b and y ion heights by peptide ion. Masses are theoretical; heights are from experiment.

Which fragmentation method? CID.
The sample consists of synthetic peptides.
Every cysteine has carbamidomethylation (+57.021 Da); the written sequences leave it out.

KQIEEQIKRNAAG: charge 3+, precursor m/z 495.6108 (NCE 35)
mz[308.680]=20 <y6^2+>
mz[365.222]=10 <y7^2+>
mz[370.245]=20 <b3>
mz[429.251]=100 <y8^2+>
mz[435.240]=10 <b7^2+>
mz[488.258]=60 <y5>
mz[558.294]=100 <y10^2+>
mz[577.338]=20 <b9^2+>
mz[614.836]=680 <y11^2+>
mz[616.353]=90 <y6>
mz[628.330]=60 <b5>
mz[634.359]=20 <b10^2+>
mz[669.878]=650 <b11^2+>
mz[678.865]=1000 <y12^2+>
mz[705.397]=10 <b12^2+>
mz[729.437]=30 <y7>
mz[756.389]=30 <b6>
mz[869.473]=10 <b7>

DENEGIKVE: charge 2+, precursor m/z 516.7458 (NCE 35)
mz[148.060]=40 <y1>
mz[245.077]=140 <b2>
mz[247.129]=200 <y2>
mz[359.120]=50 <b3>
mz[375.224]=1000 <y3>
mz[393.685]=10 <b7^2+>
mz[394.711]=110 <y7^2+>
mz[443.219]=100 <b8^2+>
mz[459.232]=20 <y8^2+>
mz[488.308]=360 <y4>
mz[545.184]=580 <b5>
mz[658.268]=600 <b6>
mz[674.372]=140 <y6>
mz[786.363]=160 <b7>
mz[788.415]=320 <y7>
mz[885.431]=420 <b8>

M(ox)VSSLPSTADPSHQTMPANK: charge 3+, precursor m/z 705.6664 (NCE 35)
mz[247.111]=90 <b2>
mz[334.143]=50 <b3>
mz[421.175]=10 <b4>
mz[429.246]=60 <y4>
mz[463.729]=20 <y8^2+>
mz[507.245]=20 <y9^2+>
mz[534.259]=90 <b5>
mz[555.772]=140 <y10^2+>
mz[560.286]=20 <y5>
mz[613.285]=50 <y11^2+>
mz[631.312]=20 <b6>
mz[648.804]=80 <y12^2+>
mz[661.334]=30 <y6>
mz[663.803]=20 <b13^2+>
mz[699.328]=20 <y13^2+>
mz[718.344]=10 <b7>
mz[727.833]=10 <b14^2+>
mz[742.844]=20 <y14^2+>
mz[789.392]=20 <y7>
mz[791.370]=940 <y15^2+>
mz[819.392]=10 <b8>
mz[847.912]=80 <y16^2+>
mz[891.428]=250 <y17^2+>
mz[892.403]=90 <b17^2+>
mz[926.451]=80 <y8>
mz[927.922]=30 <b18^2+>
mz[934.944]=1000 <y18^2+>
mz[984.943]=50 <b19^2+>
mz[1005.456]=30 <b10>
mz[1110.536]=50 <y10>

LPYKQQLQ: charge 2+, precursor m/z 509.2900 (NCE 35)
mz[147.076]=30 <y1>
mz[211.144]=40 <b2>
mz[260.160]=40 <y2>
mz[374.207]=20 <b3>
mz[379.713]=10 <b6^2+>
mz[388.219]=20 <y3>
mz[404.222]=50 <y6^2+>
mz[436.255]=60 <b7^2+>
mz[452.748]=1000 <y7^2+>
mz[502.302]=20 <b4>
mz[630.361]=20 <b5>
mz[644.373]=80 <y5>
mz[758.420]=80 <b6>
mz[807.436]=180 <y6>
mz[871.504]=250 <b7>
mz[904.489]=40 <y7>

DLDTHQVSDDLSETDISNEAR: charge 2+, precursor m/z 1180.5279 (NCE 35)
mz[375.199]=20 <y3>
mz[489.242]=30 <y4>
mz[576.274]=180 <y5>
mz[582.252]=110 <b5>
mz[689.358]=370 <y6>
mz[710.310]=340 <b6>
mz[804.385]=150 <y7>
mz[809.379]=390 <b7>
mz[889.906]=10 <y16^2+>
mz[896.411]=80 <b8>
mz[905.432]=310 <y8>
mz[958.435]=210 <y17^2+>
mz[993.432]=40 <b18^2+>
mz[1008.959]=570 <y18^2+>
mz[1011.438]=290 <b9>
mz[1034.475]=200 <y9>
mz[1057.953]=50 <b19^2+>
mz[1066.472]=140 <y19^2+>
mz[1121.507]=400 <y10>
mz[1123.014]=440 <y20^2+>
mz[1126.465]=390 <b10>
mz[1234.591]=600 <y11>
mz[1239.549]=210 <b11>
mz[1326.581]=70 <b12>
mz[1349.618]=540 <y12>
mz[1455.623]=120 <b13>
mz[1464.645]=180 <y13>
mz[1551.677]=1000 <y14>
mz[1556.671]=80 <b14>
mz[1650.745]=530 <y15>
mz[1671.698]=300 <b15>
mz[1778.804]=180 <y16>
mz[1784.782]=170 <b16>
mz[1871.814]=20 <b17>
mz[1915.863]=10 <y17>
mz[1985.857]=10 <b18>

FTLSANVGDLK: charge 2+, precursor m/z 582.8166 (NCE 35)
mz[249.123]=286 <b2>
mz[260.197]=214 <y2>
mz[375.224]=71 <y3>
mz[432.245]=214 <y4>
mz[449.239]=143 <b4>
mz[458.759]=214 <y9^2+>
mz[520.277]=71 <b5>
mz[531.314]=143 <y5>
mz[645.357]=357 <y6>
mz[716.394]=571 <y7>
mz[803.426]=1000 <y8>
mz[905.436]=286 <b9>
mz[916.510]=1000 <y9>
mz[1017.557]=143 <y10>
mz[1018.520]=857 <b10>

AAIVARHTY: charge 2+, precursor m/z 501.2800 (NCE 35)
mz[182.081]=40 <y1>
mz[256.166]=330 <b3>
mz[283.129]=230 <y2>
mz[324.167]=10 <y5^2+>
mz[355.234]=80 <b4>
mz[410.743]=1000 <b8^2+>
mz[420.188]=440 <y3>
mz[426.271]=30 <b5>
mz[430.243]=700 <y7^2+>
mz[465.761]=170 <y8^2+>
mz[576.289]=170 <y4>
mz[582.372]=190 <b6>
mz[647.326]=630 <y5>
mz[719.431]=440 <b7>
mz[746.394]=580 <y6>
mz[820.479]=20 <b8>
mz[859.478]=100 <y7>

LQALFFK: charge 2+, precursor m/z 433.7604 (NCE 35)
mz[147.113]=10 <y1>
mz[242.150]=320 <b2>
mz[294.181]=60 <y2>
mz[313.187]=90 <b3>
mz[377.218]=40 <y6^2+>
mz[426.271]=100 <b4>
mz[441.250]=50 <y3>
mz[554.334]=110 <y4>
mz[573.340]=30 <b5>
mz[625.371]=1000 <y5>
mz[720.408]=20 <b6>
mz[753.429]=70 <y6>

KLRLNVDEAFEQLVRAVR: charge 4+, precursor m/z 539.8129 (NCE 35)
mz[175.119]=25 <y1>
mz[251.166]=12 <y4^2+>
mz[300.701]=25 <y5^2+>
mz[313.211]=25 <b5^2+>
mz[345.224]=12 <y3>
mz[357.243]=37 <y6^2+>
mz[362.745]=74 <b6^2+>
mz[373.221]=86 <y9^3+>
mz[396.900]=25 <y10^3+>
mz[398.287]=25 <b3>
mz[420.259]=271 <b7^2+>
mz[421.272]=271 <y7^2+>
mz[439.914]=37 <y11^3+>
mz[478.256]=25 <y12^3+>
mz[484.780]=123 <b8^2+>
mz[485.793]=296 <y8^2+>
mz[501.326]=12 <y4>
mz[511.371]=161 <b4>
mz[519.619]=12 <b13^3+>
mz[520.298]=161 <b9^2+>
mz[559.327]=1000 <y9^2+>
mz[586.988]=49 <y15^3+>
mz[593.833]=49 <b10^2+>
mz[594.846]=568 <y10^2+>
mz[600.394]=25 <y5>
mz[604.676]=12 <b15^3+>
mz[625.414]=49 <b5>
mz[628.355]=25 <b16^3+>
mz[639.022]=185 <y16^3+>
mz[658.354]=74 <b11^2+>
mz[659.367]=1000 <y11^2+>
mz[661.378]=37 <b17^3+>
mz[676.716]=444 <y17^3+>
mz[713.478]=37 <y6>
mz[716.881]=444 <y12^2+>
mz[722.383]=37 <b12^2+>
mz[724.483]=37 <b6>
mz[766.415]=62 <y13^2+>
mz[823.436]=37 <y14^2+>
mz[839.510]=25 <b7>
mz[879.979]=25 <y15^2+>

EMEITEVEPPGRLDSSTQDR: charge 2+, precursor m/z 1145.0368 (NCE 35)
mz[390.133]=20 <b3>
mz[519.252]=20 <y4>
mz[567.779]=50 <y10^2+>
mz[604.265]=10 <b5>
mz[606.284]=30 <y5>
mz[664.831]=1000 <y12^2+>
mz[693.316]=1000 <y6>
mz[729.353]=30 <y13^2+>
mz[733.307]=20 <b6>
mz[778.887]=150 <y14^2+>
mz[798.882]=20 <b14^2+>
mz[808.343]=60 <y7>
mz[832.376]=30 <b7>
mz[842.398]=10 <b15^2+>
mz[843.408]=20 <y15^2+>
mz[885.914]=20 <b16^2+>
mz[893.932]=50 <y16^2+>
mz[921.427]=70 <y8>
mz[950.474]=280 <y17^2+>
mz[961.418]=70 <b8>
mz[1014.995]=50 <y18^2+>
mz[1057.981]=20 <b19^2+>
mz[1058.471]=20 <b9>
mz[1080.516]=280 <y19^2+>
mz[1134.550]=10 <y10>
mz[1155.524]=110 <b10>
mz[1231.603]=30 <y11>
mz[1328.655]=290 <y12>
mz[1368.646]=30 <b12>
mz[1481.730]=30 <b13>
mz[1596.757]=560 <b14>
mz[1683.789]=10 <b15>
mz[1685.809]=10 <y15>
mz[1770.821]=20 <b16>

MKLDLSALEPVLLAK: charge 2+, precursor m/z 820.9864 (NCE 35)
mz[260.143]=70 <b2>
mz[331.234]=60 <y3>
mz[373.227]=120 <b3>
mz[385.245]=40 <y7^2+>
mz[444.318]=60 <y4>
mz[488.254]=160 <b4>
mz[543.386]=10 <y5>
mz[601.338]=300 <b5>
mz[640.439]=490 <y6>
mz[655.873]=20 <b12^2+>
mz[688.370]=200 <b6>
mz[691.419]=10 <y13^2+>
mz[712.415]=20 <b13^2+>
mz[747.934]=10 <b14^2+>
mz[755.466]=170 <y14^2+>
mz[759.407]=300 <b7>
mz[769.482]=510 <y7>
mz[872.491]=290 <b8>
mz[882.566]=520 <y8>
mz[953.603]=520 <y9>
mz[1001.534]=330 <b9>
mz[1040.635]=1000 <y10>
mz[1153.719]=320 <y11>
mz[1197.655]=60 <b11>
mz[1268.746]=350 <y12>
mz[1310.739]=110 <b12>
mz[1381.830]=410 <y13>
mz[1423.823]=140 <b13>
mz[1494.860]=70 <b14>